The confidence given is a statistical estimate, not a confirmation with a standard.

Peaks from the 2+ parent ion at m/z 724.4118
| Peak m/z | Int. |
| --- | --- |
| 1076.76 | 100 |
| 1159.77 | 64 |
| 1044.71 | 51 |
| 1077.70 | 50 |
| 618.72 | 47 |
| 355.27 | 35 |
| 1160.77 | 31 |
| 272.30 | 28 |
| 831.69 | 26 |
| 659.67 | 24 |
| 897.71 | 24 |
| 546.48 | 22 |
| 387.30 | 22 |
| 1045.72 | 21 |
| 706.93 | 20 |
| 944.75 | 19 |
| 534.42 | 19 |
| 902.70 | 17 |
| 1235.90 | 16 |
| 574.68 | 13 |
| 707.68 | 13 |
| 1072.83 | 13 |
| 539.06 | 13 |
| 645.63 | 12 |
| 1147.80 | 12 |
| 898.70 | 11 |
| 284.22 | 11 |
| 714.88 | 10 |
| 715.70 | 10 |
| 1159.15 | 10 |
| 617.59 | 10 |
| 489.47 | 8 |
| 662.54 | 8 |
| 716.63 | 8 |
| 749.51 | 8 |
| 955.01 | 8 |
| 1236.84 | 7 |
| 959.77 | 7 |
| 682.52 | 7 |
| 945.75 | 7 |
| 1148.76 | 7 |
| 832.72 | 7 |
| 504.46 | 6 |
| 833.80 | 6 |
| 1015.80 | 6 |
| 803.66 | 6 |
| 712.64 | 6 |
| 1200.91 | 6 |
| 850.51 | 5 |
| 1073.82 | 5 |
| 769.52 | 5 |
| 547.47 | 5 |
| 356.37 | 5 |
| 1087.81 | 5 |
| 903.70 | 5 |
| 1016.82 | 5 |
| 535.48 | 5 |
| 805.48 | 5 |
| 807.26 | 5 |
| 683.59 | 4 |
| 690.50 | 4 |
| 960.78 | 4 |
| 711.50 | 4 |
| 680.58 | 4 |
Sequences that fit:
1) LVYGAIDAVGGALTK - almost certain
Mods: none
Molecular formula: C66H110N16O20
Precursor error: +0.6 ppm
Backbone bonds with an ion: 10 of 14
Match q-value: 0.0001
Fragment annotation: 618.72 is y(13)(2+), 831.69 is y(9), 546.48 is y(6), 944.75 is y(10), 902.70 is b(9), 1235.90 is y(13), 1072.83 is y(12), 645.63 is y(7), 617.59 is b(6), 489.47 is y(5), 1236.84 is y(13) 13C, 959.77 is b(10), 945.75 is y(10) 13C, 832.72 is y(9) 13C, 504.46 is b(5), 1015.80 is y(11), 803.66 is b(8), 1200.91 is b(13), 1073.82 is y(12) 13C, 547.47 is y(6) 13C, 1087.81 is b(12), 903.70 is b(9) 13C, 960.78 is b(10) 13C

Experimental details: The sample was sourced from Selaginella moellendorffii. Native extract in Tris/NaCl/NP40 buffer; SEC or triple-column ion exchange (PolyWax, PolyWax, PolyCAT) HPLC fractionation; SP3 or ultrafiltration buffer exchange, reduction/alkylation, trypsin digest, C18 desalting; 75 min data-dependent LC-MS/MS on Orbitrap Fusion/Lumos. Experimental condition: run type: fraction series; material: green tissue; extract: native protein extract, size exclusion chromatography; fraction: SEC fraction 20. For digestion, trypsin was used. Data were collected on Orbitrap Fusion Lumos. Fragments were measured at unit resolution, so match them within 0.5 m/z.